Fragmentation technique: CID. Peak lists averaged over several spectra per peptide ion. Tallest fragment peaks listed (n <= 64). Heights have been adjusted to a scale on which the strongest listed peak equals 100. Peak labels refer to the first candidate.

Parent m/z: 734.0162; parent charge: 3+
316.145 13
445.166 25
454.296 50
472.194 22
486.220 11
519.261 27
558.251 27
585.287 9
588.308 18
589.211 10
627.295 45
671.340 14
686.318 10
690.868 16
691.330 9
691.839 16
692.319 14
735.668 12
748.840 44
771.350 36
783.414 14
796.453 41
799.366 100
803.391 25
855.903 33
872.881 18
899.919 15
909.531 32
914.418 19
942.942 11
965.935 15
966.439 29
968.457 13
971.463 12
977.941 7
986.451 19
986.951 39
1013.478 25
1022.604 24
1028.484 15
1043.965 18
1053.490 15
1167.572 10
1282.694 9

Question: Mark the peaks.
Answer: 519.261 y4 | 803.391 y6 +FH | 966.439 y7 +Y | 1053.490 y8 +S | 691.330 y12++ | 748.840 y13++ +N(+0.98) | 799.366 y14++ +T | 855.903 y15++ +I | 942.942 y17++ +SS | 986.451 y18++ +S | 1043.965 y19++ +D | 316.145 b3 +IDS | 1013.478 b19++ | 977.941 y18-NH3++ | 472.194 b5-H2O | 585.287 b6-H2O | 686.318 b7-H2O | 986.951 y18++ 13C

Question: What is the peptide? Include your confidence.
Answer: IDSSSITN(+0.98)GSALSYFHALC(+57.02)R, probability 0.99

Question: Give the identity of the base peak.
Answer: m/z 799.366: y14++, the last 14 residues (TNGSALSYFHALCR), charge 2+.

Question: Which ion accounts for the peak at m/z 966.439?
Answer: That peak, m/z 966.439, is y7: the last 7 residues (YFHALCR), charge 1+.